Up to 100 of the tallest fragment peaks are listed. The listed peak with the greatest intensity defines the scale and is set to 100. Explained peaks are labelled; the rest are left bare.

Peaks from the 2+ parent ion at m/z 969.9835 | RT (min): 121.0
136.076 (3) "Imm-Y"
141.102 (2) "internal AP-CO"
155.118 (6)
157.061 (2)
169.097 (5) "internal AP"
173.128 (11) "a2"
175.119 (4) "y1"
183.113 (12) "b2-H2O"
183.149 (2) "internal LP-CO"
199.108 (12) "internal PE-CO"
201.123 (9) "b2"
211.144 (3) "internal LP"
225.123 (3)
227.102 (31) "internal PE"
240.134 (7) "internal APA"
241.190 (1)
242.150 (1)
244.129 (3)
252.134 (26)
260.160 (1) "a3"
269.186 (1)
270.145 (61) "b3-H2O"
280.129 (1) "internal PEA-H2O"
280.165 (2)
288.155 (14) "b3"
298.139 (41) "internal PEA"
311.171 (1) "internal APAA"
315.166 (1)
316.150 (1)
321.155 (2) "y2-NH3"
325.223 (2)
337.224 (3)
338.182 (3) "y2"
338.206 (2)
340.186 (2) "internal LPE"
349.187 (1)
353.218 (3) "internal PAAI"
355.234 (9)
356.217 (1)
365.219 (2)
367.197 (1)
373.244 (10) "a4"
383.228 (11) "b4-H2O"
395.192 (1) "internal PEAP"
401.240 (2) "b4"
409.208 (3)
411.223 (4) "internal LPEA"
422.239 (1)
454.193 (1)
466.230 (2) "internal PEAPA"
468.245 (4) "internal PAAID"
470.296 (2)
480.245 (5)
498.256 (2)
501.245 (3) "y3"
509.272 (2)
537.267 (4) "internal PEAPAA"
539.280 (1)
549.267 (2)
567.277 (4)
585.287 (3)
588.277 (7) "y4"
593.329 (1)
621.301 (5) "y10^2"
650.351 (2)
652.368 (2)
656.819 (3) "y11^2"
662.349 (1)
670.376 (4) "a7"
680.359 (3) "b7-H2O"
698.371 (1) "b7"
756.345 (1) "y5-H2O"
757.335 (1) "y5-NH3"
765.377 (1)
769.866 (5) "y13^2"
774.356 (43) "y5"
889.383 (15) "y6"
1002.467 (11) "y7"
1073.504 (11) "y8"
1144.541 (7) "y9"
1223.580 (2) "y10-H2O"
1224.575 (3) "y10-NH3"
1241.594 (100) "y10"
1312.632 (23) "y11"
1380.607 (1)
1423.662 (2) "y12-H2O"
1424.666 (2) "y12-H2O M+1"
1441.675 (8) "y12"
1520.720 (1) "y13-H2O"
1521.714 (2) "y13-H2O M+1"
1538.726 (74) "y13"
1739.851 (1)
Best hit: LSSLPEAPAAIDWSYYR - 0.99
Modified residues: none | Elemental formula: C90H131N21O27 | Theoretical neutral mass: 1937.9523 Da | Precursor mass error: +0.1 ppm | Explained intensity: 85% | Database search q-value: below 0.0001 | Protein: ATP synthase subunit d, mitochondrial (A0A8C4GH83) | Residues: 28-44 | Organism: Dicentrarchus labrax | Residues whose order the peaks leave open: L1-S2

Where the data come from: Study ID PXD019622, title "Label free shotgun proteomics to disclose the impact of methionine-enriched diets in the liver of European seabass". The specimen is from Dicentrarchus labrax. Recorded for this sample: material: liver; time: 85 days of feeding. Peptides were generated by digestion with trypsin. Run on Q Exactive.